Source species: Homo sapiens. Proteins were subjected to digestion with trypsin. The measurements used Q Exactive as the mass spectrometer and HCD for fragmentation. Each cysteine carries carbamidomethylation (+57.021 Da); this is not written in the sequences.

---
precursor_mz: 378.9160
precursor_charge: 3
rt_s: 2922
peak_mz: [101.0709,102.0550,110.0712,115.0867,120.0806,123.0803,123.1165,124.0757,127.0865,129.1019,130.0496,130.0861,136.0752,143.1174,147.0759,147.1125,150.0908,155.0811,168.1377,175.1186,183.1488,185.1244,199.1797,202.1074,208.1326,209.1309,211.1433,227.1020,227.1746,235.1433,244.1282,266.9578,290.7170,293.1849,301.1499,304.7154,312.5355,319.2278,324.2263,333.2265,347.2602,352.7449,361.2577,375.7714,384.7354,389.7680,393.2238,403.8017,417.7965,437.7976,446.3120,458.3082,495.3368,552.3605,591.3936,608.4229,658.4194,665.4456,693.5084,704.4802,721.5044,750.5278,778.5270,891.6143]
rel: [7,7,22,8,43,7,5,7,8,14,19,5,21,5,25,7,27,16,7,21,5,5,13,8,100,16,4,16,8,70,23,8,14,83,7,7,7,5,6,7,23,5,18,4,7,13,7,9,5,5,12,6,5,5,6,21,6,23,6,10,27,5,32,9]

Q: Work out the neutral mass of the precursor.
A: Take the m/z, subtract 1.00728, multiply what remains by 3, and you get 1133.726 Da.

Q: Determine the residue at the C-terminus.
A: That is glutamine (Q).

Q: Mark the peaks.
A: {"101.0709": "imm Q", "130.0496": "y1-NH3", "147.0759": "y1", "227.1020": "y2-NH3", "244.1282": "y2", "301.1499": "y3", "304.7154": "b5++", "324.2263": "internal PII", "352.7449": "b6-NH3++", "361.2577": "b6++", "417.7965": "b7++", "437.7976": "b8-NH3++", "446.3120": "b8++", "495.3368": "b4", "591.3936": "b5-NH3", "608.4229": "b5", "693.5084": "a6", "704.4802": "b6-NH3", "721.5044": "b6", "891.6143": "b8"}

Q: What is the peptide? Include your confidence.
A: KRPIILIGPQ, 99%

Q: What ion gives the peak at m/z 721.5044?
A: Peak m/z 721.5044 -> b6: the first 6 residues (KRPIIL), charge 1+.

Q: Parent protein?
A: Protein PALS1 (PALS1, Q8N3R9), residues 479 to 488.